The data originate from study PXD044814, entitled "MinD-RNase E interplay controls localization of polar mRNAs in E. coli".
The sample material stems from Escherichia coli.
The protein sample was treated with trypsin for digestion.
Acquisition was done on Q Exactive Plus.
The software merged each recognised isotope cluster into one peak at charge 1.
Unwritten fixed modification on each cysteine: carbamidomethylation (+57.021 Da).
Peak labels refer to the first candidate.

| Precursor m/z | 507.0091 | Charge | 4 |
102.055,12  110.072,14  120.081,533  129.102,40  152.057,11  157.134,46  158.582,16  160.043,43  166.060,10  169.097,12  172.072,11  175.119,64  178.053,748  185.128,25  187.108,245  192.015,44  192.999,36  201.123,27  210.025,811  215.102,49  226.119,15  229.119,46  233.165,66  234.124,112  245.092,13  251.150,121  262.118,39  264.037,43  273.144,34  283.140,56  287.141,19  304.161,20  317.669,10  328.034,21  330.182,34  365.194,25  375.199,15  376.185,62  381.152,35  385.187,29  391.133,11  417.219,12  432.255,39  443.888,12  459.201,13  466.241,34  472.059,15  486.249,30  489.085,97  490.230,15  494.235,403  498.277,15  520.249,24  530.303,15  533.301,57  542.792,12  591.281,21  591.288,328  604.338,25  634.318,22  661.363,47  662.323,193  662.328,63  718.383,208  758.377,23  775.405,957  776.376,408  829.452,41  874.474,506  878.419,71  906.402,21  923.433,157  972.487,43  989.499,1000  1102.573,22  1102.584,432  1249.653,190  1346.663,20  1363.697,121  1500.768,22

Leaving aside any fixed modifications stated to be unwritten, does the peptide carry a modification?
No, none.

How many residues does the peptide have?
It has 20 residues.

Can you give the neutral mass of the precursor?
Neutral mass: 2024.007 Da; formula: (m/z − 1.00728) × 4.

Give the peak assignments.
175.119 is y(1), 304.161 is y(2), 432.255 is y(3), 533.301 is y(4), 604.338 is y(5), 661.363 is y(6), 718.383 is y(7), 775.405 is y(8), 874.474 is y(9), 989.499 is y(10), 1102.584 is y(11), 1249.653 is y(12), 417.219 is y(12)^3, 1363.697 is y(13), 251.150 is b(2), 365.194 is b(4), 494.235 is b(5), 591.288 is b(6), 662.328 is b(7), 923.433 is b(9), 758.377 is y(8)-NH3, 486.249 is y(10)-H2O^2, 542.792 is y(11)-H2O^2, 287.141 is b(6)-H2O^2, 906.402 is b(9)-NH3, 466.241 is a(5), 169.097 is internal PA, 172.072 is internal GGG, 187.108 is internal DV-CO, 201.123 is internal LD-CO, 215.102 is internal DV, 229.119 is internal LD, 234.124 is internal NF-CO, 262.118 is internal NF, 283.140 is internal PAN, 376.185 is internal FLD, 381.152 is internal HGGE, 490.230 is internal NFLD, 102.055 is Imm-E, 110.072 is Imm-H, 120.081 is Imm-F

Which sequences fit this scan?
LHGGEPANFLDVGGGATKER - 0.99

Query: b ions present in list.
b2, b4, b5, b6, b7 and b9.

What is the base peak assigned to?
m/z: 989.499 | Ion: y(10) | Description: the last 10 residues (DVGGGATKER), charge 1+

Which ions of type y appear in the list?
y1, y2, y3, y4, y5, y6, y7, y8, y9, y10, y11, y12 and y13.